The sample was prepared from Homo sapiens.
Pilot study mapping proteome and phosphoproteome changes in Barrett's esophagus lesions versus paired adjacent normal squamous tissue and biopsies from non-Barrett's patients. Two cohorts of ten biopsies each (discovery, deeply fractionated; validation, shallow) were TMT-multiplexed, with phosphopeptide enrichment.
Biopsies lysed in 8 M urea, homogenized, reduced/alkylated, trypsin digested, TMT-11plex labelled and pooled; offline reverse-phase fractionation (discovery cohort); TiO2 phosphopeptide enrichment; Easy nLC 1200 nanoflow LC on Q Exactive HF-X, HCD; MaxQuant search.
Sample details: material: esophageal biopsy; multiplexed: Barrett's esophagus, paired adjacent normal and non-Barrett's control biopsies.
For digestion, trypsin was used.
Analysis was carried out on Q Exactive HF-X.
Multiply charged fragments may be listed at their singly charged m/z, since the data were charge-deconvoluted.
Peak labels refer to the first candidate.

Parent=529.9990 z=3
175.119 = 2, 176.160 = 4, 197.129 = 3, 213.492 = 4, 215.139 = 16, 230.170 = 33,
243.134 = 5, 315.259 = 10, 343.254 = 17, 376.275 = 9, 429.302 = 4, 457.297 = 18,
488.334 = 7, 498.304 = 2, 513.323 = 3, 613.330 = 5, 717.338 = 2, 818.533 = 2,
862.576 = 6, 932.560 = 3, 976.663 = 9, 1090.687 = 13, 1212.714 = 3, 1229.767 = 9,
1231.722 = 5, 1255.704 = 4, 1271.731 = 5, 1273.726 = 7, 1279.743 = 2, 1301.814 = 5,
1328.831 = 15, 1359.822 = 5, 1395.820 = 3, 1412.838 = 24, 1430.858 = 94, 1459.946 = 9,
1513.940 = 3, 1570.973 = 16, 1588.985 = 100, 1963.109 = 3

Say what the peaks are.
376.275 [y1 +K[TMT6plex]], 862.576 [y3 +K[TMT6plex]E], 488.334 [y4 2+ +I], 1090.687 [y5 +D], 243.134 [b2 +EI], 498.304 [b4 +VR], 613.330 [b5 +D], 1212.714 [b8 +IK[TMT6plex]E], 1229.767 [y6-NH3], 1328.831 [y7-NH3], 215.139 [a2], 230.170 [tag ion]

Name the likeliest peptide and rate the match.
EIVRDIK[TMT6plex]EK[TMT6plex] (secure)

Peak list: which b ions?
b2, b4, b5 and b8.